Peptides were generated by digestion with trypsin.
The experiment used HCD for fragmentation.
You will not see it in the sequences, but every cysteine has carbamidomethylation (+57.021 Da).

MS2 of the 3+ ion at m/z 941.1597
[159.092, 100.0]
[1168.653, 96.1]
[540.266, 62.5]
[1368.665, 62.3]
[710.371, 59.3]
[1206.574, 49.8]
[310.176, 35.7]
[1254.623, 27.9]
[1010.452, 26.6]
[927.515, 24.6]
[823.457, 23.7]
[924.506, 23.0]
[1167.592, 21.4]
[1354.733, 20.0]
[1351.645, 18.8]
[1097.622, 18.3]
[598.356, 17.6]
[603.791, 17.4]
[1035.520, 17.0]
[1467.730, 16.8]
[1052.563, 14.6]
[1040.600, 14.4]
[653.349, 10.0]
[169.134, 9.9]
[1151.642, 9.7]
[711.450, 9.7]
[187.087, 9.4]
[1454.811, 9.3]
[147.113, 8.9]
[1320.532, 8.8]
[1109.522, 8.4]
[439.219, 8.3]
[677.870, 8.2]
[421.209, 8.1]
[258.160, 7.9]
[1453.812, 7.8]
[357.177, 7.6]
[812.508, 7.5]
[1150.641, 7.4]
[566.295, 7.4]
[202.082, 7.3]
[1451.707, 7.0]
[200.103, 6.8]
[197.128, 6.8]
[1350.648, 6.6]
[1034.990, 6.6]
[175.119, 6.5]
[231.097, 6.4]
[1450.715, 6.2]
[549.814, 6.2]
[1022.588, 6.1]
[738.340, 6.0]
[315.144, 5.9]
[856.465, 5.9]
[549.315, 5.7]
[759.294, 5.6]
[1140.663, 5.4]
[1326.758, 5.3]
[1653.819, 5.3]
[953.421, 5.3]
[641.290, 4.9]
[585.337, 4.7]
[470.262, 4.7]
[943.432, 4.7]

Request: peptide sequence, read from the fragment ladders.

In neutral form, the 3+ precursor at m/z 941.1597 has a mass of 2820.457 Da.

y ladder from the C-terminus, baseline water + proton = 19.018:
y1 147.113: +128.095 = K
y2 310.176: +163.063 = Y
y3 439.219: +129.043 = E
y4 540.266: +101.047 = T
y5 653.349: +113.083 = L/I
y6 710.371: +57.022 = G
y7 823.457: +113.086 = L/I
y8 924.506: +101.049 = T
y9 1052.563: +128.057 = Q
y10 1167.592: +115.029 = D
y11 1254.623: +87.031 = S
y12 1368.665: +114.042 = N
y13 1467.730: +99.065 = V
y14 1653.819: +186.089 = W
From the last y ion to the intact peptide (MH+): 1167.65 = a gap that this step does not resolve

b series, N-terminal residue first, counted from a proton (1.007):
b ion 598.356: +597.349 = a gap that this step does not resolve
b ion 927.515: +329.159 = a gap that this step does not resolve
b ion 1040.600: +113.085 = L/I
b ion 1097.622: +57.022 = G
b ion 1168.653: +71.031 = A
b ion 1354.733: +186.080 = W
b ion 1453.812: +99.079 = V

Together the steps give <597.349><329.159>LGAWVNSDQTLGLTEYK, with each open stretch written as its mass. Each L may be isoleucine.

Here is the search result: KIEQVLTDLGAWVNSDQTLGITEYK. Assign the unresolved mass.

597.349: KIEQV, 597.349 by calculation
329.159: LTD, 329.159 by calculation
Calculated mass 2820.455 Da; observed 2820.457 Da.

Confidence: firm
Explained peaks:
y1	147.113
immonium W	159.092
internal NS	202.082
internal TE	231.097
y2	310.176
internal GAW	315.144
internal EQV	357.177
y3-H2O	421.209
y3	439.219
internal IEQV	470.262
y4	540.266
b10^2	549.315
b10^2+i	549.814
b5	598.356
y5	653.349
b12^2	677.870
y6	710.371
y7	823.457
y8	924.506
b8	927.515
b9-H2O	1022.588
b9	1040.600
y9	1052.563
b10	1097.622
a11	1140.663
b11-H2O	1150.641
b11-NH3	1151.642
y10	1167.592
b11	1168.653
y11	1254.623
y12-H2O	1350.648
y12-NH3	1351.645
b12	1354.733
y12	1368.665
y13-NH3	1450.715
y13-NH3+i	1451.707
b13	1453.812
b13+i	1454.811
y13	1467.730
y14	1653.819